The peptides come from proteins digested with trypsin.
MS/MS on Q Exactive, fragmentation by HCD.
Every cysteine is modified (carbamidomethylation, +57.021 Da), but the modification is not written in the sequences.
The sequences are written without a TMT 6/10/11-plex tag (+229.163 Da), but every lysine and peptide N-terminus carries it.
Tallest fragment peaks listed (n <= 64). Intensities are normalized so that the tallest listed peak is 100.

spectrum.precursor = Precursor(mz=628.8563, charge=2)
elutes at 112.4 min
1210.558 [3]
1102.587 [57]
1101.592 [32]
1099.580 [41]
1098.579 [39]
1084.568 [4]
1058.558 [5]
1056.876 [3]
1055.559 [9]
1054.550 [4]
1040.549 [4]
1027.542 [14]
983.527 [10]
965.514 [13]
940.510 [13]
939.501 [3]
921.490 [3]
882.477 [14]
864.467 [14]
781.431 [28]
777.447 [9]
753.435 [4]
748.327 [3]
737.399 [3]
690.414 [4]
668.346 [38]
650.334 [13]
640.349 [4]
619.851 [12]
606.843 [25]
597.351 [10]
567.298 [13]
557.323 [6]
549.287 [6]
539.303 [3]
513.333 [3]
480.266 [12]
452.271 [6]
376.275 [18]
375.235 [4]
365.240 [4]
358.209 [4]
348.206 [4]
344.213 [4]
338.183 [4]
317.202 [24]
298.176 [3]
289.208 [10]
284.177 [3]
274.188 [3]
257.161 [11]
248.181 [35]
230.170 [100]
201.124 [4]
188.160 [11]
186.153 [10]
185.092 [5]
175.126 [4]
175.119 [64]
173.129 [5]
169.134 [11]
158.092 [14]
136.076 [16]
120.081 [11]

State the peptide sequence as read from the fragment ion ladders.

Precursor m/z 628.8563 at 2+ works out to 1255.698 Da neutral mass.

y ions read from the C-terminal end; the starting point is water plus a proton (19.018):
y1 175.119: +156.101 = R
y2 274.188: +99.069 = V
y3 375.235: +101.047 = T
y 690.414: +315.179 = a gap, not read here
y 777.447: +87.033 = S
y 940.510: +163.063 = Y
From: last y ion; to: whole peptide (MH+); difference: 316.20 = S with the terminal +229.16

We read the b series from the N-terminus, starting from a proton (1.007):
b1 317.202: +316.195 = S with the terminal +229.16
b2 480.266: +163.064 = Y
b3 567.298: +87.032 = S
b4 668.346: +101.048 = T
b5 781.431: +113.085 = L/I
b6 882.477: +101.046 = T
b7 983.527: +101.050 = T
The gap from the last b ion to the whole peptide (MH+, less water) is 255.17, which corresponds to a gap that fits R + V (order open)

SYSTLTTVR is the matched peptide, and its calculated mass is 1255.698 Da. Telling L from I takes more than these masses.

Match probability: 99%
Annotation: imm(Y) at 136.076, y1-NH3 at 158.092, int. TV-CO at 173.129, y1 at 175.119, int. TV at 201.124, cleaved tag at 230.170, y2-NH3 at 257.161, y2 at 274.188, a1 at 289.208, b1 at 317.202, y3-NH3 at 358.209, y3 at 375.235, a2 at 452.271, b2 at 480.266, a3 at 539.303, b3-H2O at 549.287, b3 at 567.298, precursor-H2O++ at 619.851, a4 at 640.349, b4-H2O at 650.334, b4 at 668.346, y6 at 690.414, a5 at 753.435, y7 at 777.447, b5 at 781.431, b6-H2O at 864.467, b6 at 882.477, y8 at 940.510, b7-H2O at 965.514, b7 at 983.527